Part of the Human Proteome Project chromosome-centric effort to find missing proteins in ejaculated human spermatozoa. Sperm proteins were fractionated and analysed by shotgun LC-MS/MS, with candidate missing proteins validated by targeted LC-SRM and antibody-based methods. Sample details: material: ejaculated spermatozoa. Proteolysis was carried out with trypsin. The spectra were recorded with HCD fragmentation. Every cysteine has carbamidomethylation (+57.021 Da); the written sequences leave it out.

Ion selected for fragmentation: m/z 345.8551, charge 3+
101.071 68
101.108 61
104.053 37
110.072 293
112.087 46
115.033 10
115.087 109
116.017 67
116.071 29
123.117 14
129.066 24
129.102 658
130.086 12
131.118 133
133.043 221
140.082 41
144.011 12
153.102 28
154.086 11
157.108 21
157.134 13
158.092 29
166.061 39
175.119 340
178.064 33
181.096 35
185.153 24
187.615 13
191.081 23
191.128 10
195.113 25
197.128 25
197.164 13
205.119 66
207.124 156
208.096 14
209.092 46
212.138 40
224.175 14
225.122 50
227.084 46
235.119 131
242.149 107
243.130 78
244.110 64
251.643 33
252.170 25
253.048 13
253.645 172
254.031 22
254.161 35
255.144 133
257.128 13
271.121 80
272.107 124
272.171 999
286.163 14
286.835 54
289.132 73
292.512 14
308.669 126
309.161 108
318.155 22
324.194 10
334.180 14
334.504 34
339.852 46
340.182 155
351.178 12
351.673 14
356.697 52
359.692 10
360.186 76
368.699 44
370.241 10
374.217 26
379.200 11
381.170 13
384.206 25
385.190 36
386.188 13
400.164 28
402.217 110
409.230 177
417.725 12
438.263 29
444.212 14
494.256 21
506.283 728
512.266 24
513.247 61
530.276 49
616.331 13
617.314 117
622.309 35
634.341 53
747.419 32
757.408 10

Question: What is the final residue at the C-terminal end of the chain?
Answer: R, arginine.

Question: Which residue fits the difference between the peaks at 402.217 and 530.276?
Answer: The gap comes to 128.059. The residue that fits is glutamine (Q), residue mass 128.059.

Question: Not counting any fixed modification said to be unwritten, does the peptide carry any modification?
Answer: No modification to report.

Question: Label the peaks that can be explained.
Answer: immonium Q (101.071); immonium K (101.108); immonium H (110.072); immonium R-NH3 (112.087); a1 (133.043); y1-H2O (157.108); y1-NH3 (158.092); y1 (175.119); y3++ (205.119); PH-CO internal (207.124); PH internal (235.119); IQ internal (242.149); y4++ (253.645); y2-H2O (254.161); y2-NH3 (255.144); b4-NH3++ (257.128); b2-H2O (271.121); b2-NH3 (272.107); y2 (272.171); b2 (289.132); y7+++ (292.512); y5-NH3++ (309.161); p-H2O+++ (339.852); p-NH3+++ (340.182); y6++ (374.217); b3-H2O (384.206); b3-NH3 (385.190); b3 (402.217); y3 (409.230); y7++ (438.263); y4 (506.283); b4-H2O (512.266); b4-NH3 (513.247); b4 (530.276); y5-NH3 (617.314); y5 (634.341); y6 (747.419)

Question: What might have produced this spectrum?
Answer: CKIQPHPR (0.99)